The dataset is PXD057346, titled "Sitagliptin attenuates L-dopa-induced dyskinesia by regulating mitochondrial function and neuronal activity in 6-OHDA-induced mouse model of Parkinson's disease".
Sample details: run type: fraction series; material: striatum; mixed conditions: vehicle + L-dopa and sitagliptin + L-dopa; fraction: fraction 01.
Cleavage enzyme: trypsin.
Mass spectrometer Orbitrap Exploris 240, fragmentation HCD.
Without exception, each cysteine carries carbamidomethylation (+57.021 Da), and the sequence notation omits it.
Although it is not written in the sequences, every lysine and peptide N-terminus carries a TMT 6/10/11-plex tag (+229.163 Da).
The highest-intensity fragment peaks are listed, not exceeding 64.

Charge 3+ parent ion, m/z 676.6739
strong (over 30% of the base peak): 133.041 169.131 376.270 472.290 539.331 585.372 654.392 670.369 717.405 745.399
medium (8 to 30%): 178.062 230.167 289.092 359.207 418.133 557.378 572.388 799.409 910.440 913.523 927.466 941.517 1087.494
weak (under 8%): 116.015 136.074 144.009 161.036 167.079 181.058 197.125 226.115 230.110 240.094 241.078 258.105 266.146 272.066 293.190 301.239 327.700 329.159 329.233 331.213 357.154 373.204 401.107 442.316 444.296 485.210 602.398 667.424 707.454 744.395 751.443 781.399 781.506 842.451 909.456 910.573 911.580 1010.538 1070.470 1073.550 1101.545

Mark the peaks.
376.270 -> y1 +K, 539.331 -> y2 +Y, 670.369 -> y3 +M, 799.409 -> y4 +E, 927.466 -> y5 +Q, 1087.494 -> y6 +C, 359.207 -> b1 +E, 472.290 -> b2 +L, 585.372 -> b3 +L, 745.399 -> b4 +C, 842.451 -> b5 +P, 941.517 -> b6 +V, 1101.545 -> b7 +C, 781.399 -> y4-H2O, 909.456 -> y5-H2O, 910.440 -> y5-NH3, 1070.470 -> y6-NH3, 331.213 -> a1, 444.296 -> a2, 557.378 -> a3, 717.405 -> a4, 913.523 -> a6, 1073.550 -> a7, 169.131 -> int(PV-CO), 197.125 -> int(PV), 230.110 -> int(QE-CO), 240.094 -> int(QE-H2O), 258.105 -> int(QE), 289.092 -> int(CQ), 357.154 -> int(CPV), 418.133 -> int(CQE), 485.210 -> int(PVCQ), 133.041 -> imm C(cam), 136.074 -> imm Y, 230.167 -> cleaved tag

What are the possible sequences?
ELLCPVCQEMYK
Match confidence: 99%
Alternative assignments: n/a

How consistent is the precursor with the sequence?
m/z (calc) = 676.6838; error = -14.6 ppm.

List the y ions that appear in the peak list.
y1, y2, y3, y4, y5 and y6.

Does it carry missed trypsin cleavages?
Count: 0.

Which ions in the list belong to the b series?
b1, b2, b3, b4, b5, b6 and b7.